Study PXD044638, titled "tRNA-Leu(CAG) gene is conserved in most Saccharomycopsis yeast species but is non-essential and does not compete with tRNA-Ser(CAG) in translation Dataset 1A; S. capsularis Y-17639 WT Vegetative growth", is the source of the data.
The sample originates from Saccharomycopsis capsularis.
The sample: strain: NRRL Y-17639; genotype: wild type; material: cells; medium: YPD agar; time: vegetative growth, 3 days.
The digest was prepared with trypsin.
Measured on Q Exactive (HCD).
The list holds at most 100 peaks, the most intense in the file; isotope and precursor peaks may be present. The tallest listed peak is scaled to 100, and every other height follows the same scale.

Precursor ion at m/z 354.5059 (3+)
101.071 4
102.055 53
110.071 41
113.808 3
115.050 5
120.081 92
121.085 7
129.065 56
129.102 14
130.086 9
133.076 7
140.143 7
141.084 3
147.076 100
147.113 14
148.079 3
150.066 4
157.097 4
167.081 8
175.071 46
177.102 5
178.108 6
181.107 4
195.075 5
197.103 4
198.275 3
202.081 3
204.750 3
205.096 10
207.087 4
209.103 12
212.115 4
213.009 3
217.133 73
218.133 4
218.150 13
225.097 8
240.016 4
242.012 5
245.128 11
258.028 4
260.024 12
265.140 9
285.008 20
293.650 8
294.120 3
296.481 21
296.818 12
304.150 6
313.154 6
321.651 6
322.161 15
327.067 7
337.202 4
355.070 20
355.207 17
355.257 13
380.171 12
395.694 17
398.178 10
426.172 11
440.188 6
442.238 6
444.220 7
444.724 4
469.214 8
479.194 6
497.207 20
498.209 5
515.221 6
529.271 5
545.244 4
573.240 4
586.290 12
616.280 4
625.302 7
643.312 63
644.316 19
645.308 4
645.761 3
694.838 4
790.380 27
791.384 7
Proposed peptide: SSPFGGSSHAK
Reliability: 0.99
Could also be: nothing close
Modifications: none; Chemical formula: C45H68N14O16; Calculated monoisotopic mass: 1060.4938 Da; Precursor error: +2.0 ppm; Cleavages seen: 9 of 10; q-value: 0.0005; From protein: Ribosomal 40S subunit protein S23A (DASC09_032560, A0AAV5QMS8); Observed mass: 1060.496 Da
Matched peaks: [(110.071, "H immonium"), (115.050, "int GG"), (120.081, "F immonium"), (121.085, "F immonium isotope"), (129.102, "y1-H2O+"), (130.086, "y1-NH3+"), (147.076, "a2+"), (147.113, "y1+"), (148.079, "a2+ isotope"), (175.071, "b2+"), (177.102, "int FG-CO"), (178.108, "y3++"), (181.107, "int HA-CO"), (197.103, "int SH-CO"), (202.081, "int GGS"), (205.096, "int FG"), (207.087, "int SH-H2O"), (209.103, "int HA"), (217.133, "int PF-CO"), (218.150, "y2+"), (225.097, "int SH"), (245.128, "int PF"), (265.140, "y5++"), (293.650, "y6++"), (296.481, "y9+++"), (296.818, "y9+++ isotope"), (313.154, "y7-H2O++"), (322.161, "y7++"), (395.694, "y8++"), (442.238, "y4+"), (444.220, "y9++"), (444.724, "y9++ isotope"), (515.221, "b6-H2O+"), (529.271, "y5+"), (586.290, "y6+"), (625.302, "y7-H2O+"), (643.312, "y7+"), (644.316, "y7+ isotope"), (790.380, "y8+"), (791.384, "y8+ isotope")]